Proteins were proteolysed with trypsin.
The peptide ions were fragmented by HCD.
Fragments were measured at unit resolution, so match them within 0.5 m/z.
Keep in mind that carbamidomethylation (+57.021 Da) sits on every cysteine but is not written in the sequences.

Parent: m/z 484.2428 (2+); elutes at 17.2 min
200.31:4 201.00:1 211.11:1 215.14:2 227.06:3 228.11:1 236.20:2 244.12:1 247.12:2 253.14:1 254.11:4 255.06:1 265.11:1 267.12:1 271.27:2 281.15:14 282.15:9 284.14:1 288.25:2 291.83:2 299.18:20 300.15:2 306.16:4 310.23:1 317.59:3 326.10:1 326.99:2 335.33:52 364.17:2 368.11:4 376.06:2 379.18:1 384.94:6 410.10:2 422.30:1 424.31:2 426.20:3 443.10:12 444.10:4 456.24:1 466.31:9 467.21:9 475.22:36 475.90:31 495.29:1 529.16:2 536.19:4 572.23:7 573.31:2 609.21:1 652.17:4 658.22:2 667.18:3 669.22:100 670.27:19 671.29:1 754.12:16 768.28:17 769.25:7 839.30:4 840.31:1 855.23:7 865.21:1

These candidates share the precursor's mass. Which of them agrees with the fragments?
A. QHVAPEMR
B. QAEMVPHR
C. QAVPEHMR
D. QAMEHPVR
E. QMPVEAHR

C, QAVPEHMR.

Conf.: firm
What each peak is:
  271.27 a3
  281.15 b3-H2O
  299.18 b3
  306.16 y2
  335.33 y5^2
  426.20 y3-NH3
  443.10 y3
  444.10 y3 M+1
  475.22 parent-H2O^2
  572.23 y4
  573.31 y4 M+1
  652.17 y5-NH3
  669.22 y5
  670.27 y5 M+1
  768.28 y6
  769.25 y6 M+1
  839.30 y7
  840.31 y7 M+1